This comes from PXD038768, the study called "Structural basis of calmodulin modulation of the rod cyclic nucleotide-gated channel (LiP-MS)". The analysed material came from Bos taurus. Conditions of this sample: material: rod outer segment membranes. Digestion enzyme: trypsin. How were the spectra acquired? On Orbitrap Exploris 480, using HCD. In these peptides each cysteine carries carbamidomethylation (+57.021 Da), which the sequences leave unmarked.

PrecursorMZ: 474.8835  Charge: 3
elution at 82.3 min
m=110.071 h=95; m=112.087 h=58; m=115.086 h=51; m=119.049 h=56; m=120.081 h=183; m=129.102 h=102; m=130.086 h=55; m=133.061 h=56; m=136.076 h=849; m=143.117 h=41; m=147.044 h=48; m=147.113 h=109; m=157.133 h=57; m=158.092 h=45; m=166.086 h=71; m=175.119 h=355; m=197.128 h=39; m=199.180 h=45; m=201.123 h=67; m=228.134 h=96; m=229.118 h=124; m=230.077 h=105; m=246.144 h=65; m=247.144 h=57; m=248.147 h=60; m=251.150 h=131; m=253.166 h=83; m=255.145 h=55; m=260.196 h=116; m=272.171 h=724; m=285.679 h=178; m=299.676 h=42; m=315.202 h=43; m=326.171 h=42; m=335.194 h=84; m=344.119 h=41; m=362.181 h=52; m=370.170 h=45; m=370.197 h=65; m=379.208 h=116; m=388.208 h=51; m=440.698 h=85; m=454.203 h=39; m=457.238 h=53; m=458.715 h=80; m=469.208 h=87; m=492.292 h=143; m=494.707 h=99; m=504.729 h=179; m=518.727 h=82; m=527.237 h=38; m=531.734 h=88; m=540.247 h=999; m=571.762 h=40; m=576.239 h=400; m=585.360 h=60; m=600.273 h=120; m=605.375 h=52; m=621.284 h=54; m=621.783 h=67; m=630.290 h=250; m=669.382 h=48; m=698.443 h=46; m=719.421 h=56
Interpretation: no confident match
Measured neutral mass: 1421.629 Da